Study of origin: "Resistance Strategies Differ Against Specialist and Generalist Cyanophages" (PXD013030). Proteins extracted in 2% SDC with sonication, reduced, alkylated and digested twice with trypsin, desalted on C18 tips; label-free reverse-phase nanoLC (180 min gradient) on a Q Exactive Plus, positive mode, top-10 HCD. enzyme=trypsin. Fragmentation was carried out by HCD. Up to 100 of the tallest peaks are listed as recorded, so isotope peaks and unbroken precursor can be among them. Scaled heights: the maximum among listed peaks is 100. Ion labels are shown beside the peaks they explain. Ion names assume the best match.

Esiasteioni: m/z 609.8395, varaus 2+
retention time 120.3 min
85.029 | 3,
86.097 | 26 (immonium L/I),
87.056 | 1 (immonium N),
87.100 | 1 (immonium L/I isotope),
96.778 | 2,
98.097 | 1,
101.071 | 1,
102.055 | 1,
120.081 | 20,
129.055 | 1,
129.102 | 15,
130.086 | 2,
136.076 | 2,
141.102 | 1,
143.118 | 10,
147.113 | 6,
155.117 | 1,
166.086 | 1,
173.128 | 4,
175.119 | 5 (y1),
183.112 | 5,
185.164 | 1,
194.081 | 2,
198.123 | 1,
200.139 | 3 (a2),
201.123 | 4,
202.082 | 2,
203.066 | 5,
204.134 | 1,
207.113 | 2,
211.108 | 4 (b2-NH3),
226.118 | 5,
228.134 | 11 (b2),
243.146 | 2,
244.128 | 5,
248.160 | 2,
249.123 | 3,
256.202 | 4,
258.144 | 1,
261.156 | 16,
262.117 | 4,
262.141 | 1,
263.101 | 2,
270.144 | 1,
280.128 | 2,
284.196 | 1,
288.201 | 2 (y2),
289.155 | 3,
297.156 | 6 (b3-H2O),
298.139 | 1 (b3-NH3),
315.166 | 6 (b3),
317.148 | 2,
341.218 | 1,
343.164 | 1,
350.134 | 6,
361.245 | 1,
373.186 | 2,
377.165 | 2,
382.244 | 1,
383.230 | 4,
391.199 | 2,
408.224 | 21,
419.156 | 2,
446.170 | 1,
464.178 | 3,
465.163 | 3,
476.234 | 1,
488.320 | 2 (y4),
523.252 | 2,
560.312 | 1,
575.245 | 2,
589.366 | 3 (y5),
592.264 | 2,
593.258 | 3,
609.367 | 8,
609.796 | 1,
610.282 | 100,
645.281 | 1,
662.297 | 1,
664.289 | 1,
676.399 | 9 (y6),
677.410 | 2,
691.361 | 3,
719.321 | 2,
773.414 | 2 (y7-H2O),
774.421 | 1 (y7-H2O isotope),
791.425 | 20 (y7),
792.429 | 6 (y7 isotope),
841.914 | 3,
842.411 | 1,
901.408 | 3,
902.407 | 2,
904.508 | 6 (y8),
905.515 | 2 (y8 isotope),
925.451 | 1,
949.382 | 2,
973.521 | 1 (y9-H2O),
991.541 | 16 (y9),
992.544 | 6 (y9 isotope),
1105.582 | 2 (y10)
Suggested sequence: LNSLDSTSIIR
P(correct): 99%
Not ruled out: none
Modified residues: none | Chemical formula: C51H91N15O19 | Error: +2.4 ppm | Bond coverage: 9 of 10 | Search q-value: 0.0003